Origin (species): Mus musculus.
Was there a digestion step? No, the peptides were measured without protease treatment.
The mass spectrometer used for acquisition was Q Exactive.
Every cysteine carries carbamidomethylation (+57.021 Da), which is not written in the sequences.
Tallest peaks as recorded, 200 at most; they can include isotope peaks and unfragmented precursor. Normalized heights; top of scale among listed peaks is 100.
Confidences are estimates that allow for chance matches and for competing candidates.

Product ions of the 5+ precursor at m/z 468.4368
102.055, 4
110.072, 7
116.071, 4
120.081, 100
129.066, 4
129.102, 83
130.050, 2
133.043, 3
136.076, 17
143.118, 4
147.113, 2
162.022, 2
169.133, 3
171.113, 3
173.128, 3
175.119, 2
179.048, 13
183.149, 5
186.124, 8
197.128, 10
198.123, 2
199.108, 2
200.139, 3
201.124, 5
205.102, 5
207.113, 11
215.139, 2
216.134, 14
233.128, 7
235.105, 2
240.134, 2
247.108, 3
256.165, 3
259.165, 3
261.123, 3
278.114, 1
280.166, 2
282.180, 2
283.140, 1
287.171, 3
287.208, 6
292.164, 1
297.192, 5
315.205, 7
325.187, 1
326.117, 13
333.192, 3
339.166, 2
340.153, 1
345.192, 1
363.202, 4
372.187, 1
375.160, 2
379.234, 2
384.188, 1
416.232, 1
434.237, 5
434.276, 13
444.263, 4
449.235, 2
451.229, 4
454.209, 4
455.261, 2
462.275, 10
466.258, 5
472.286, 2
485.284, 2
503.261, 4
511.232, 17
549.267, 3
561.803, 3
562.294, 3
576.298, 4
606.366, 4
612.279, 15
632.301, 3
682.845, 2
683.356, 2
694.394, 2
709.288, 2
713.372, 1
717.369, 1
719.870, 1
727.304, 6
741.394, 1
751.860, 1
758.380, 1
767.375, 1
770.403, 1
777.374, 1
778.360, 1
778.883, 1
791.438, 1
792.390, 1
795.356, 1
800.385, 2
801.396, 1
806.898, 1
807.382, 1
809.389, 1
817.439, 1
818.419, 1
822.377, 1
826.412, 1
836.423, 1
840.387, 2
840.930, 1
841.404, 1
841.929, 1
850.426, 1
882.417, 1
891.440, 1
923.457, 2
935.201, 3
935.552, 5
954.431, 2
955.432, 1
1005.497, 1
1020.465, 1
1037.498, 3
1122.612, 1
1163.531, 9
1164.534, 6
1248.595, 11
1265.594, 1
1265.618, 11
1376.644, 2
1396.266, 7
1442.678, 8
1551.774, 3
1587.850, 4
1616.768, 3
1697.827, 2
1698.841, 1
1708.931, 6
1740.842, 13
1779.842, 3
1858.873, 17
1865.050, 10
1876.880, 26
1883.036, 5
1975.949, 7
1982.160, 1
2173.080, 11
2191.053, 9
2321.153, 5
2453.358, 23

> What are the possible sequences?
FSKVPYNKEYKNLDTGKFC
ID confidence: 0.99
Not ruled out: none in contention

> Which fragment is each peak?
120.081 = imm(F) | 1876.880 = y15 | 1858.873 = y15-H2O | 511.232 = y4 | 136.076 = imm(Y) | 612.279 = y5 | 216.134 = SK internal | 434.276 = a4 | 326.117 = y2 | 179.048 = y1 | 207.113 = a2 | 2173.080 = y18-H2O | 197.128 = VP internal | 462.275 = b4 | 2191.053 = y18 | 186.124 = GK internal | 1975.949 = y16 | 233.128 = PY-CO internal | 727.304 = y6 | 434.237 = TGKF internal | 454.209 = y3 | 444.263 = b4-H2O | 102.055 = imm(E) | 576.298 = b14³⁺ | 503.261 = PYNK internal | 363.202 = b3 | 261.123 = PY internal | 1779.842 = y14 | 287.171 = TGK internal | 333.192 = GKF internal | 1616.768 = y13 | 133.043 = imm(C(cam)) | 632.301 = PYNKE internal | 169.133 = VP-CO internal | 198.123 = SK-H2O internal | 235.105 = b2 | 954.431 = y8 | 280.166 = b5²⁺ | 840.387 = y7 | 709.288 = y6-H2O | 800.385 = y13-NH3²⁺ | 292.164 = YK internal | 345.192 = b3-H2O | 278.114 = YN internal | 372.187 = NKE internal | 751.860 = y12²⁺ | 822.377 = y7-H2O | 818.419 = b7-H2O | 836.423 = b7 | 955.432 = y8 iso1

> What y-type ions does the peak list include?
y1, y2, y3, y4, y5, y6, y7, y8, y12, y13, y14, y15, y16 and y18.

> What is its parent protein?
Phospholipase A2 (Pla2g1b, Q9Z0Y2), residues 128 to 146.

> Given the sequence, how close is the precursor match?
The theoretical m/z is 468.4365, which gives an error of +0.5 ppm.